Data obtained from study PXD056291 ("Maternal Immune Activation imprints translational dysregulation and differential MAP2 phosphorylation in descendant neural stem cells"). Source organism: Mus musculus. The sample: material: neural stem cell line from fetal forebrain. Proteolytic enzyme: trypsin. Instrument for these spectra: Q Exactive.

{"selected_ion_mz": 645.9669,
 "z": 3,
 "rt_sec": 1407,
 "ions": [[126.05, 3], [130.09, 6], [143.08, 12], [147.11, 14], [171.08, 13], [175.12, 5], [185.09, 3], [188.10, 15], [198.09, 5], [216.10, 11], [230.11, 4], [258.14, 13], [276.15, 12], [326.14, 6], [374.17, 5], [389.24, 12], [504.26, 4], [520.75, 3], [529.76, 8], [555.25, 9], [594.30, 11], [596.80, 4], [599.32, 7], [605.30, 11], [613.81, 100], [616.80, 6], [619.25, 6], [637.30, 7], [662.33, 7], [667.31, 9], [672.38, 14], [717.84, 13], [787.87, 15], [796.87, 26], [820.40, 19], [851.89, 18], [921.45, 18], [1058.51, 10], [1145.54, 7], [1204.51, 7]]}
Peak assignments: y1 (147.11), y2 (276.15), y3 (389.24), y4 (504.26), y6 (662.33), y8 (820.40), y9 (921.45), y10 (1058.51), y10++ (529.76), y11 (1145.54), y12++ (616.80), y13++ (667.31), y14++ (717.84), y16++ (796.87), b2 (216.10), y1-NH3 (130.09), y2-H2O (258.14), y10-H2O++ (520.75), y16-H2O++ (787.87), y17-H2O++ (851.89), b2-H2O (198.09), b3-H2O (326.14), a2 (188.10), int(TQ) (230.11)
Peptide call: NTQGTTTSSHTSASADIEK
P(correct): 0.99
Elemental formula: C76H126N24O35
Precursor mass error: -1.5 ppm
Share of listed intensity explained: 55%
Bonds covered: 14 of 18
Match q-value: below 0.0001
Organism: Mus musculus
Observed mass: 1934.879 Da
Residues whose order the peaks leave open: N1-T2, G4-T5, S12-A13, S14-A15